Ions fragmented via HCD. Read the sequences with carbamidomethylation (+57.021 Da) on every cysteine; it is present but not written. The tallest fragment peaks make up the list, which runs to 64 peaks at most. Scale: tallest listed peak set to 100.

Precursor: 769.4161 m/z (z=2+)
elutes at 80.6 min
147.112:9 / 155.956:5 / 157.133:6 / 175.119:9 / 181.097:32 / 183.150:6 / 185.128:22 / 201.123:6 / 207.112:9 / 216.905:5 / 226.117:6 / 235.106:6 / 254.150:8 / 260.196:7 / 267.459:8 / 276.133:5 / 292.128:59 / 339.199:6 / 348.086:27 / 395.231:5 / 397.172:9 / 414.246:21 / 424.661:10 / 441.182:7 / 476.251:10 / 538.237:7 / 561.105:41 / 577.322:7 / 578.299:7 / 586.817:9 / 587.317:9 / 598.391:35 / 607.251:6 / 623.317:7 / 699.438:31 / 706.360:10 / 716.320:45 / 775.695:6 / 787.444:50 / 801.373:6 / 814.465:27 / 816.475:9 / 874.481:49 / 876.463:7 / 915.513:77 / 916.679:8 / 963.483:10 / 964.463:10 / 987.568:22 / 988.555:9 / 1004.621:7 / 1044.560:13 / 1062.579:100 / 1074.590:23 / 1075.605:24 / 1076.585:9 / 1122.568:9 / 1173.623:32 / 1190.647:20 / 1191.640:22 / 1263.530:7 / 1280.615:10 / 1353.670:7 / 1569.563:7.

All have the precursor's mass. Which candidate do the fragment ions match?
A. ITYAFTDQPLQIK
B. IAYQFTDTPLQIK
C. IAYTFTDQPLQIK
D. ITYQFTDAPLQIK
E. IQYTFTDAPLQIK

Pick B, IAYQFTDTPLQIK. Matched b and y ions by option: 3 for A, 11 for B, 5 for C, 3 for D and 3 for E.

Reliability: 99%
Peak assignments: y1 = 147.11; a2 = 157.13; b2 = 185.13; y2 = 260.20; b4 = 476.25; y10-H2O^2 = 586.82; y10-H2O^2 isotope = 587.32; y5 = 598.39; b5 = 623.32; y6 = 699.44; b6-H2O = 706.36; y7 = 814.47; y8 = 915.51; y9 = 1062.58; y10 = 1190.65